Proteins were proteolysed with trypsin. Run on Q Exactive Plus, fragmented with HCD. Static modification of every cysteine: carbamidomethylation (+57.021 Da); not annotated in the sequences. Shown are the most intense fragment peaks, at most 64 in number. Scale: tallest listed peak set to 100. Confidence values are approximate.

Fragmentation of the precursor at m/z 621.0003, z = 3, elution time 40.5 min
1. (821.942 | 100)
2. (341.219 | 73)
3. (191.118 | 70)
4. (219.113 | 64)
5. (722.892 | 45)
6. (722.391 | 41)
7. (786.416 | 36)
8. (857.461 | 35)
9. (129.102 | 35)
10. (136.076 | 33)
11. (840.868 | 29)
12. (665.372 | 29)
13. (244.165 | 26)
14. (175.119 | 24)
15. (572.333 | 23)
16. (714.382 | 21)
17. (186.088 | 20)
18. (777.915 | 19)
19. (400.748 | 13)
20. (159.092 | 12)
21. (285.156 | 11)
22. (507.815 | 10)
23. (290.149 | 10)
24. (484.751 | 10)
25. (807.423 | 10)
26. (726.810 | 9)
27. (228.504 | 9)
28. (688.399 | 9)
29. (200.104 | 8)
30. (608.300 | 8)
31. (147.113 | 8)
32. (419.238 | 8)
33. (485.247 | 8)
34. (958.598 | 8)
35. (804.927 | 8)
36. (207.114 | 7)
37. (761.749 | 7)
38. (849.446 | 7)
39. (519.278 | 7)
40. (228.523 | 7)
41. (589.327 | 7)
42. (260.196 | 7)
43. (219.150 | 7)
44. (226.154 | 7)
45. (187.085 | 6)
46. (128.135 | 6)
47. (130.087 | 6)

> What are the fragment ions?
159.092 -> W immonium, 175.119 -> y1, 191.118 -> a2, 200.104 -> AQ internal, 219.113 -> b2, 226.154 -> PK internal, 290.149 -> b3, 400.748 -> y6²⁺, 507.815 -> y8²⁺, 572.333 -> y9²⁺, 665.372 -> y10²⁺, 722.391 -> y11²⁺, 722.892 -> y11²⁺ M+1, 777.915 -> y12-NH3²⁺, 786.416 -> y12²⁺, 821.942 -> y13²⁺, 857.461 -> y14²⁺

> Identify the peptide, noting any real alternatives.
FAAQNWETLPKPFRR (secure)

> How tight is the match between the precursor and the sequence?
By calculation the m/z is 621.0004, which means an error of -0.2 ppm.

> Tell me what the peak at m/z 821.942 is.
Ion: y13²⁺. m/z: 821.942. Corresponds to the last 13 residues (AQNWETLPKPFRR), charge 2+.